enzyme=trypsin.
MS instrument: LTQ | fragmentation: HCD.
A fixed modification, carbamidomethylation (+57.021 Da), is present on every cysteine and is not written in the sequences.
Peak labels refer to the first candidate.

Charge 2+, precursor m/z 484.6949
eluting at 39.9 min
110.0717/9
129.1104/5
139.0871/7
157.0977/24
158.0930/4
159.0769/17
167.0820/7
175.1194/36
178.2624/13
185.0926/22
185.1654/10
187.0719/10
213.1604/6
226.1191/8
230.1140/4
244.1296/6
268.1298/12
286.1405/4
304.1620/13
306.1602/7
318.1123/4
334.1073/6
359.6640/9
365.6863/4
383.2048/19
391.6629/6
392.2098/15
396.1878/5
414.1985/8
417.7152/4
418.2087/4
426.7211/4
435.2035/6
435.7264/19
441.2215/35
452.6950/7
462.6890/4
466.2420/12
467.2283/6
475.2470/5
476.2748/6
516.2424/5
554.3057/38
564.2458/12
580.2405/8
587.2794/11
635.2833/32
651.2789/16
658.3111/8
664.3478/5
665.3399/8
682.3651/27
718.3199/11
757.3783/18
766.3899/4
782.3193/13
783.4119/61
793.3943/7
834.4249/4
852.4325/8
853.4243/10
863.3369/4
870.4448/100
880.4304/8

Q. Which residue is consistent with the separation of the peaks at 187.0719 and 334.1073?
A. Observed difference: 147.0354. Matching residue: methionine (M) with oxidation. Residue mass: 147.0354.

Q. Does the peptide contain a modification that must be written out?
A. Yes, the peptide has oxidation on M3.

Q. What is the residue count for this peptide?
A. Its length is 8 residues.

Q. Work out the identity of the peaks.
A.
ion	m/z
y1	175.1194
y5	635.2833
a2	159.0769
y6	782.3193
y4	564.2458
y6-64	718.3199
b2	187.0719
y6-64(2+)	359.6640
y2	306.1602
precursor-64(2+)	452.6950
b3	334.1073
y3	435.2035
y6(2+)	391.6629
y1-17	158.0930

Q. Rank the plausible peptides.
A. DAM(+15.99)AEEMR
Confidence: almost certain

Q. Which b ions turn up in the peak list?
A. b2 and b3.